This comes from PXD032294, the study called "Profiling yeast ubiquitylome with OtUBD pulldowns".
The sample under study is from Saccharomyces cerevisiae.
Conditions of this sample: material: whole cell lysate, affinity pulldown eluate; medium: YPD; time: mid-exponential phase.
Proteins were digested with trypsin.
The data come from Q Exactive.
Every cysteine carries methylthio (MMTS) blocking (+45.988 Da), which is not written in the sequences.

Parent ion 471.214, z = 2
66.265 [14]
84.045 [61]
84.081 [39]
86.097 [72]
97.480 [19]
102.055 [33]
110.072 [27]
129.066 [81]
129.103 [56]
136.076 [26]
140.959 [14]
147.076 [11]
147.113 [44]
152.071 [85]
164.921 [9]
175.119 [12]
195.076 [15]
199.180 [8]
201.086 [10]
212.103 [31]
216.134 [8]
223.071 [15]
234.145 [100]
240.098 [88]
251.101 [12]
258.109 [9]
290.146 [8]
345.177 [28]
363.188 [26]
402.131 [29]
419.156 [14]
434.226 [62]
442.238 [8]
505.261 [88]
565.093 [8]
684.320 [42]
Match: QESYEASK (confidence 0.70) / QESYAESK (confidence 0.25)
These differ by one swap of neighbours.
Measured neutral mass: 940.413 Da
Peak labels for the first candidate: 234.15 -> y_2+, 240.10 -> b_2-H2O+, 434.23 -> y_4+, 84.05 -> Imm-E-H2O, 129.10 -> y_1-H2O+, 147.11 -> y_1+, 684.32 -> y_6+, 84.08 -> Imm-K-NH3, 102.06 -> Imm-E, 136.08 -> Imm-Y, 258.11 -> b_2+, 216.13 -> y_2-H2O+, 290.15 -> y_5-H2O++